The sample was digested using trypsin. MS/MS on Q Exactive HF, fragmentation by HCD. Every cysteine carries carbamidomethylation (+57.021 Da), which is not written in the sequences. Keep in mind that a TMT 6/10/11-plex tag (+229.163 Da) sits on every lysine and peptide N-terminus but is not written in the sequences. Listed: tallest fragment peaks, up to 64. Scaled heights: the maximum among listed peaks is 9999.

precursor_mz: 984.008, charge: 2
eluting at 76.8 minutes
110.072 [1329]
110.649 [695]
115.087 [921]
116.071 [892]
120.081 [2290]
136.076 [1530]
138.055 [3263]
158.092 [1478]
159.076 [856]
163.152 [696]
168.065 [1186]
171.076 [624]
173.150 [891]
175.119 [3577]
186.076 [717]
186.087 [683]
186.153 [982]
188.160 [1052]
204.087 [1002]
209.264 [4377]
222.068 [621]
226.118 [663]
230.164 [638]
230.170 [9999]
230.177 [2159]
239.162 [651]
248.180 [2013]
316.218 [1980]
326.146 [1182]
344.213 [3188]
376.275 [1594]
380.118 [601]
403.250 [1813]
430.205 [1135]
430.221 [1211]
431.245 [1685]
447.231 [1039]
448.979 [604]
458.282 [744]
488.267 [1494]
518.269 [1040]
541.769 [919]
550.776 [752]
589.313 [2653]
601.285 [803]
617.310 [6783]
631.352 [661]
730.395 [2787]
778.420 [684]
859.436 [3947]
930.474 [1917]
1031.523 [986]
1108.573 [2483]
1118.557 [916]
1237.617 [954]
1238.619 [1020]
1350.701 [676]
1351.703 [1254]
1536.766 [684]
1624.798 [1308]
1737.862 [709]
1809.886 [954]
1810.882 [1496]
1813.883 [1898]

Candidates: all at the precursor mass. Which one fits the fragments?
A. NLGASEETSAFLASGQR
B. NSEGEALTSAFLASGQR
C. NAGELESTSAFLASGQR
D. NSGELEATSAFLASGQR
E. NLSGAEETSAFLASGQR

The answer is NSGELEATSAFLASGQR, option D.

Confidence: confident, 99%
Peak identities:
120.081 → Imm-F
158.092 → y1-NH3
159.076 → internal SA
175.119 → y1
186.087 → internal GQ
230.170 → whole tag
316.218 → a1
344.213 → b1
403.250 → a2
430.205 → y4-NH3
431.245 → b2
447.231 → y4
488.267 → b3
518.269 → y5
589.313 → a4
617.310 → b4
631.352 → y6
730.395 → b5
778.420 → y7
859.436 → b6
930.474 → b7
1031.523 → b8
1108.573 → y11
1118.557 → b9
1237.617 → y12
1238.619 → y12 iso1
1350.701 → y13
1536.766 → y15